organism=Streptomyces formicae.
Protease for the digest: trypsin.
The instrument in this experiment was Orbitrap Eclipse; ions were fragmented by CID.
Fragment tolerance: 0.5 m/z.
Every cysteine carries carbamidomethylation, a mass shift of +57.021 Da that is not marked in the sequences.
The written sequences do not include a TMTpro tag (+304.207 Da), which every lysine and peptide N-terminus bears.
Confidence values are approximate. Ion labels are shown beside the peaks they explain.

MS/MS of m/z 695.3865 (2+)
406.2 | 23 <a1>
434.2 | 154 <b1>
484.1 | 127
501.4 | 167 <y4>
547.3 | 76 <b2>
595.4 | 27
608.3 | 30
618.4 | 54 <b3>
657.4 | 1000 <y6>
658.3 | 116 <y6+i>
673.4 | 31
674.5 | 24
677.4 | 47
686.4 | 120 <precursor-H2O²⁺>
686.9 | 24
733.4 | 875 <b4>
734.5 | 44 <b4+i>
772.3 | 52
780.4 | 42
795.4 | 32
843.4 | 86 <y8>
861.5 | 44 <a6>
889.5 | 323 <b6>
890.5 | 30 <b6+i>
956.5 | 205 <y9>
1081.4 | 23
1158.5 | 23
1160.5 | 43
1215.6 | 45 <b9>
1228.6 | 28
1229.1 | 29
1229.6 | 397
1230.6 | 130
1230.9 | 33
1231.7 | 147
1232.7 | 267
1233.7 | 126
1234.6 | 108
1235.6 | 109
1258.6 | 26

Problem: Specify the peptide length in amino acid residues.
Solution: 10 residues.

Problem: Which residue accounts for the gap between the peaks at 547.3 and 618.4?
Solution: The spacing of 71.1 matches alanine (A), whose residue mass is 71.0.

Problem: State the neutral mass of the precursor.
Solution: In daltons, 1388.758, from (m/z − 1.00728) × 2.

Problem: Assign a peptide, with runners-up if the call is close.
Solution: {"ELADGVPQTR": "99%"}

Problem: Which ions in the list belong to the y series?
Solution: y4, y6, y8 and y9.

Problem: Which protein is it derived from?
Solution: Multi-component regulatory system-10, containing roadblock/LC7 domain (KY5_1429c, A0A291Q4M1), residues 14 to 23.